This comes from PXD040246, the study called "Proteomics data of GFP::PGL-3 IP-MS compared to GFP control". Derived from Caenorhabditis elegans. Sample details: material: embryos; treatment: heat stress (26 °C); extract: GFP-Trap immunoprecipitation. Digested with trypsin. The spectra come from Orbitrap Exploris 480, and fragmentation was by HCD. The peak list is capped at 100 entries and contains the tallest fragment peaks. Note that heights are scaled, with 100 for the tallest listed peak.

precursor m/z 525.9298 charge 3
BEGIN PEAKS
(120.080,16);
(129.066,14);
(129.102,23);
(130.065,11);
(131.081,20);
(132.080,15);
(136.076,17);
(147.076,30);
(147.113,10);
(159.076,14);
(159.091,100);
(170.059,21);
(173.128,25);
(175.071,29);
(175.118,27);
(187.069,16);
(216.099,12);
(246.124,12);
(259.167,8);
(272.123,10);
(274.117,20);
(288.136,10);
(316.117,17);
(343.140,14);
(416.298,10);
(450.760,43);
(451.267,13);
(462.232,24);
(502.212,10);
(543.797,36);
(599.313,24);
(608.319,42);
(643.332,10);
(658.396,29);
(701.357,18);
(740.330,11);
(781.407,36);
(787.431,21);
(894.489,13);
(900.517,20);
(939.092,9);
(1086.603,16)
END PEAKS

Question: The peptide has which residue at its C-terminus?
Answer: Arginine, written R.

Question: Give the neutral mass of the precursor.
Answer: Result 1574.768 Da; calc: (m/z − 1.00728) × 3.

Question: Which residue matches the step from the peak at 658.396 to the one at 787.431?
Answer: A difference of 129.035 is observed; it matches glutamate (E), residue mass 129.043.

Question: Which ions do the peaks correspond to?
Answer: y1 +R = 175.118, y3 +LK = 416.298, y5 +NQ = 658.396, y6 +E = 787.431, y7 +L = 900.517, y7^2+ = 450.760, y9 +GE = 1086.603, y9^2+ = 543.797, y10^2+ +E = 608.319, y11^2+ +W = 701.357, b2 +SS = 175.071, y10-H2O^2+ = 599.313, b3-H2O = 343.140, a2 = 147.076, internal-EG-CO = 159.076, internal-EG = 187.069, internal-SW-CO = 246.124, internal-SW = 274.117, immonium W = 159.091

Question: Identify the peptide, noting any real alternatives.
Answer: SSWEGELENQLKR
Confidence in the match: near certain

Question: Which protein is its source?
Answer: MICOS complex subunit MIC60-1 (immt-1, Q22505), residues 403 to 415.

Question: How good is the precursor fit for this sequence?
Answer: Referenced to the computed m/z of 525.9302, the error is -0.8 ppm.